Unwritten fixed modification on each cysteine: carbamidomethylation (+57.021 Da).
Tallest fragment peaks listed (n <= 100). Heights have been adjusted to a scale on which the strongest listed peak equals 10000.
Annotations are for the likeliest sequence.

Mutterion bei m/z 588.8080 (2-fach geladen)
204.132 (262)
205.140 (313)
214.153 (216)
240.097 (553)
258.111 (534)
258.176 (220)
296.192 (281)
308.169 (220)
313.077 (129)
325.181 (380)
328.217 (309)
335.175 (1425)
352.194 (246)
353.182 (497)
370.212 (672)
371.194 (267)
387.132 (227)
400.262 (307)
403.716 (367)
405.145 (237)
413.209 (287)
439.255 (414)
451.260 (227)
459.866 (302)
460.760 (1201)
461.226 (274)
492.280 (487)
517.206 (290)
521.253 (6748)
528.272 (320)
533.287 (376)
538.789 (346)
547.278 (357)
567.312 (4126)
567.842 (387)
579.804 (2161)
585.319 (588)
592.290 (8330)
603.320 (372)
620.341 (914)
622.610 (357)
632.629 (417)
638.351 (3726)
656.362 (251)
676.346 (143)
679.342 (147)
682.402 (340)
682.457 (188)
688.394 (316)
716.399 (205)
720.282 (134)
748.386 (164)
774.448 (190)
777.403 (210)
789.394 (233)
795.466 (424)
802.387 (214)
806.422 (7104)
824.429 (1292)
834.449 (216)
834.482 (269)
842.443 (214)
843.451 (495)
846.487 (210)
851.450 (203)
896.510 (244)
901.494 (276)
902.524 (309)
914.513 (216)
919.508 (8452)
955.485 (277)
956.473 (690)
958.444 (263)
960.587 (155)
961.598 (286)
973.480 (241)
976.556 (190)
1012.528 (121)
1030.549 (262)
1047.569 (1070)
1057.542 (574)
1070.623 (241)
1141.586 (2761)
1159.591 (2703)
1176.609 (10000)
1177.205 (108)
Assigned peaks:
mz,ion
204.132,y2
240.097,b2-H2O
258.111,b2
335.175,y3
353.182,b3-H2O
371.194,b3
403.716,y6^2
413.209,b6-NH3^2
521.253,y4
567.312,b4-H2O
579.804,prec-H2O^2
585.319,b4
592.290,y5
638.351,b5-H2O
656.362,b5
789.394,y6-NH3
806.422,y6
824.429,b6-H2O
842.443,b6
919.508,y7
955.485,b7-H2O
973.480,b7
1030.549,y8-NH3
1047.569,y8
1176.609,prec
Sequence: EQLK(hib)AWMGK
Confidence in the match: 0.90
Modifications: hydroxyisobutyrylation on K4 | Monoisotopic mass: 1175.6009 Da | Precursor mass error: +0.5 ppm | Share of listed intensity explained: 71% | Bond coverage: 7 of 8 | Organism: Mus musculus | Precursor neutral mass: 1175.601 Da

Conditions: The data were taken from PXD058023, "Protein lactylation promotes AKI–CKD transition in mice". Organism(s): Mus musculus. Sample conditions: material: kidney. For digestion, trypsin was used. Acquisition was done on timsTOF Pro. These are deconvoluted peaks, so an ion of higher charge, the precursor included, can appear at its 1+ m/z.